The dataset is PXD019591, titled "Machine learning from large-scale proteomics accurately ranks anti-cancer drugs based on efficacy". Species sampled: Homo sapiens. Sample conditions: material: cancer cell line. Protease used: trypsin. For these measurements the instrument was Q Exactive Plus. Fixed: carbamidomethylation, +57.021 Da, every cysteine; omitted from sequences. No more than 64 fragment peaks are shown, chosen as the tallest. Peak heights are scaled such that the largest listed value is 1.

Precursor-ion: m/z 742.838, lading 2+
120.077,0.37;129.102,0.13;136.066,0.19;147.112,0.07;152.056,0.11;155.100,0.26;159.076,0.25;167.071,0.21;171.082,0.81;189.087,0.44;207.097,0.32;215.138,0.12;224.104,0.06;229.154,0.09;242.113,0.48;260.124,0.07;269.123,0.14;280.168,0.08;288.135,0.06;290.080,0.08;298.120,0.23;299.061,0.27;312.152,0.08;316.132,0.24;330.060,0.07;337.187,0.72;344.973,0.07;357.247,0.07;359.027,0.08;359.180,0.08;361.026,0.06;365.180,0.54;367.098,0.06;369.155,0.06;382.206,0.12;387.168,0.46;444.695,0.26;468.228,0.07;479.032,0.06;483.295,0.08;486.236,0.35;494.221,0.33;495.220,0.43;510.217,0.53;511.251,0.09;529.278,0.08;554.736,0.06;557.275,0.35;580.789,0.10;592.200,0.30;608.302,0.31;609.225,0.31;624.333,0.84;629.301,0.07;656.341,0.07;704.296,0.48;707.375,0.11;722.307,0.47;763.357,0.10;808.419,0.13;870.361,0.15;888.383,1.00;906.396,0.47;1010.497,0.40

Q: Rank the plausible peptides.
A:
1. QAS[Phospho]IELPSMAVAST, probability 99%

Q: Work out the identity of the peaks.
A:
m/z 189.087: y2-H2O
m/z 207.097: y2
m/z 260.124: y3-H2O
m/z 269.123: b3-H3PO4
m/z 298.120: internal PSM-H2O
m/z 316.132: internal PSM
m/z 367.098: b3
m/z 382.206: b4-H3PO4
m/z 387.168: internal PSMA
m/z 486.236: internal PSMAV
m/z 511.251: b5-H3PO4
m/z 557.275: internal PSMAVA
m/z 592.200: b5-NH3
m/z 609.225: b5
m/z 624.333: b6-H3PO4
m/z 704.296: b6-H2O
m/z 722.307: b6
m/z 763.357: y8
m/z 808.419: b8-H3PO4
m/z 888.383: b8-H2O
m/z 906.396: b8
m/z 1010.497: b10-H3PO4